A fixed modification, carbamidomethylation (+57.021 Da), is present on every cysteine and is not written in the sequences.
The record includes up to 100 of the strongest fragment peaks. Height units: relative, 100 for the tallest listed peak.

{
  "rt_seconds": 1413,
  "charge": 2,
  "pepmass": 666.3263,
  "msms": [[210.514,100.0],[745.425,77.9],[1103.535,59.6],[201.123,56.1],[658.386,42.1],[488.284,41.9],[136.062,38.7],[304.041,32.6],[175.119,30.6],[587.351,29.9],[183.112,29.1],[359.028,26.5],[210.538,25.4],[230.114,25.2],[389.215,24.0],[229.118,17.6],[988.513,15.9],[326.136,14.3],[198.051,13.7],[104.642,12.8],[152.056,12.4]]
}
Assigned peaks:
mz,ion
745.425,y(7)
1103.535,y(10)
201.123,a(2)
658.386,y(6)
488.284,y(4)
175.119,y(1)
587.351,y(5)
389.215,y(3)
229.118,b(2)
988.513,y(9)
326.136,b(3)-H2O
Possible identities: {"EVDDQSAVVVDR": "99%"}
Mods: none
Chemical formula: C54H90N16O23
Monoisotopic mass: 1330.6365 Da
Mass error: +1.2 ppm
Intensity explained: 56%
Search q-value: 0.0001
Protein match: RNA helicase (TGME49_220860, A0A125YVU3)
Protein positions: 101-112
Protein's organism: Toxoplasma gondii

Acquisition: Species of origin: Toxoplasma gondii. Digestion enzyme: trypsin. Analysis was carried out on Q Exactive HF.